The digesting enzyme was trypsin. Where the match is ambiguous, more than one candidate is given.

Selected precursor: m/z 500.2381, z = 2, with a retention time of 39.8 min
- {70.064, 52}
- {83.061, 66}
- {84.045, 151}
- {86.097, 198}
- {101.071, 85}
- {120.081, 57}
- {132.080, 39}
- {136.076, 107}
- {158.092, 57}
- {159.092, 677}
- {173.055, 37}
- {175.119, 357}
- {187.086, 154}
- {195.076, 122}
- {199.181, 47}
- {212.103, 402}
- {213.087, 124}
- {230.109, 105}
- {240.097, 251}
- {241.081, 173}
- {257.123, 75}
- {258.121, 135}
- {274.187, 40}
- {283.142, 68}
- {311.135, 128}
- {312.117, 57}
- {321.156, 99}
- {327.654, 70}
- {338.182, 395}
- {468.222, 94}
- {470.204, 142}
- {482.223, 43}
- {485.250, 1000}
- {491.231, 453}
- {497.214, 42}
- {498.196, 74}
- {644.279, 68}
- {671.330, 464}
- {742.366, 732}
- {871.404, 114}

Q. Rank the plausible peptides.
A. QEAWFYR
Match confidence: firm, 99%
Other candidates: none found

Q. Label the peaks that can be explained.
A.
84.045 → immonium E-H2O
101.071 → a1
120.081 → immonium F
136.076 → immonium Y
158.092 → y1-NH3
159.092 → immonium W
175.119 → y1
240.097 → b2-H2O
241.081 → b2-NH3
258.121 → int AW
311.135 → b3-H2O
312.117 → b3-NH3
321.156 → y2-NH3
327.654 → y4-NH3++
338.182 → y2
468.222 → y3-NH3
485.250 → y3
491.231 → precursor-H2O++
497.214 → b4-H2O
498.196 → b4-NH3
644.279 → b5-H2O
671.330 → y4
742.366 → y5
871.404 → y6

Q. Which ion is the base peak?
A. For m/z 485.250, the assignment is y3: the last 3 residues (FYR), charge 1+.

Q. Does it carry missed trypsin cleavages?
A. None.